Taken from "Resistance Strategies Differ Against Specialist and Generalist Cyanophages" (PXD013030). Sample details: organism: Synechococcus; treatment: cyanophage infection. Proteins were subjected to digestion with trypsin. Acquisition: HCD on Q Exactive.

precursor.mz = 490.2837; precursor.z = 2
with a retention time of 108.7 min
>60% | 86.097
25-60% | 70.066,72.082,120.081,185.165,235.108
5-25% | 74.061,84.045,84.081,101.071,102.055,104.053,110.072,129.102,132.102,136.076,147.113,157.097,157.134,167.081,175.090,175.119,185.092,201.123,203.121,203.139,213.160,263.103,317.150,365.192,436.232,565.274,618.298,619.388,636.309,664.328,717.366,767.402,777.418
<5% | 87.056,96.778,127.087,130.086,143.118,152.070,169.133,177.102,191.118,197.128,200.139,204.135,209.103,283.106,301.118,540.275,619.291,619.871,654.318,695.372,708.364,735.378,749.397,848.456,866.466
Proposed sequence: LVINHAEAL - confident, 99%
Cleavages seen: 6 of 8
Observed mass: 978.553 Da
What each peak is:
m/z 72.082: V immonium
m/z 84.045: E-H2O immonium
m/z 86.097: L/I immonium
m/z 87.056: N immonium
m/z 102.055: E immonium
m/z 110.072: H immonium
m/z 132.102: y1
m/z 185.165: a2
m/z 203.139: y2
m/z 209.103: int HA
m/z 213.160: b2
m/z 365.192: int INH
m/z 436.232: int INHA
m/z 540.275: y5
m/z 636.309: y6-H2O
m/z 654.318: y6
m/z 749.397: y7-H2O
m/z 767.402: y7
m/z 777.418: b7
m/z 848.456: b8
m/z 866.466: y8